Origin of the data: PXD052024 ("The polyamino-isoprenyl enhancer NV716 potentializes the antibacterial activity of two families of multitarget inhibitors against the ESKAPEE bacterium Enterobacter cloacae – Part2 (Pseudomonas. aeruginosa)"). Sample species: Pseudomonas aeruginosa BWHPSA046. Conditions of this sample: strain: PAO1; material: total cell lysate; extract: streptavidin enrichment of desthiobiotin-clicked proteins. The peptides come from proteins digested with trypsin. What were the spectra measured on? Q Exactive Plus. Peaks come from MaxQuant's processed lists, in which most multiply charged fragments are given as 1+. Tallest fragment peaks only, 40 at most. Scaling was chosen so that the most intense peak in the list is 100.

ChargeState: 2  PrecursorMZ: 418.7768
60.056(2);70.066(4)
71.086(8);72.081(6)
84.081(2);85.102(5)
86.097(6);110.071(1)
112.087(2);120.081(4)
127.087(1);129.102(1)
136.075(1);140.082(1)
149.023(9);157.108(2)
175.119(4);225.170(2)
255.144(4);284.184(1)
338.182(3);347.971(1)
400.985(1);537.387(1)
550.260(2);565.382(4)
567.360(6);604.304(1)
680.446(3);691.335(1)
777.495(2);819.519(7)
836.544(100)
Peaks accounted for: 70.066 = immonium P, 72.081 = immonium V, 86.097 = immonium L/I, 112.087 = immonium R-NH3, 157.108 = y1-H2O, 175.119 = y1, 255.144 = y2-NH3, 284.184 = y5²⁺, 537.387 = a5, 565.382 = b5, 567.360 = y5, 680.446 = y6, 836.544 = prec
Rank 1: RIPVVPR (0.98)
Mods: none
Theoretical neutral mass: 835.5392 Da
Precursor mass error: -0.2 ppm
Intensity explained: 72%
Bonds covered: 4 of 6
Protein: UDP-N-acetylmuramate--L-alanine ligase (murC, Q9HW02)
Residues: 98-104